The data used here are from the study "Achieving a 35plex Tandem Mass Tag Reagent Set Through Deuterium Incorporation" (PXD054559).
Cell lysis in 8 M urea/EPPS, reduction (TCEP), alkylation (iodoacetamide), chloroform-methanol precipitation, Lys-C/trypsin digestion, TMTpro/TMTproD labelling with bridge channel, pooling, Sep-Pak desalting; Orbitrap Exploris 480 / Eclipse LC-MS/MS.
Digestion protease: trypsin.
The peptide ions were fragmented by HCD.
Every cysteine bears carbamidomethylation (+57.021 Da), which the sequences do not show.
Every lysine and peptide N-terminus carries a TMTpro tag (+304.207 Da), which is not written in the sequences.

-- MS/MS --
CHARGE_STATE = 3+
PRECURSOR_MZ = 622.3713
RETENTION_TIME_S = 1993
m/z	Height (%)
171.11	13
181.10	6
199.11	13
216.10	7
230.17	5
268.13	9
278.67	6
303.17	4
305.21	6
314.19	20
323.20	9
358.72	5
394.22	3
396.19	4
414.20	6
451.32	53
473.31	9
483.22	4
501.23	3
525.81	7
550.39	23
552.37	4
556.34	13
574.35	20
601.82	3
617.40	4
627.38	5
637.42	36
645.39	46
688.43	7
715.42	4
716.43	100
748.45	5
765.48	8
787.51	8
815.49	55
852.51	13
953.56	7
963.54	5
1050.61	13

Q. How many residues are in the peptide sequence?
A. It contains 13 residues.

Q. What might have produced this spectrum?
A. PATAAVPTSQSVK
Probability: 0.99
Close rivals: none

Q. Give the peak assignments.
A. 451.32 -> y1+ +K, 550.39 -> y2+ +V, 637.42 -> y3+ +S, 765.48 -> y4+ +Q, 852.51 -> y5+ +S, 953.56 -> y6+ +T, 1050.61 -> y7+ +P, 525.81 -> y7++, 473.31 -> b2+ +PA, 574.35 -> b3+ +T, 645.39 -> b4+ +A, 716.43 -> b5+ +A, 815.49 -> b6+ +V, 748.45 -> y4-NH3+, 556.34 -> b3-H2O+, 627.38 -> b4-H2O+, 617.40 -> a4+, 688.43 -> a5+, 171.11 -> internal AV, 181.10 -> internal PT-H2O, 199.11 -> internal PT, 216.10 -> internal SQ, 414.20 -> internal PTSQ, 501.23 -> internal PTSQS, 305.21 -> tag ion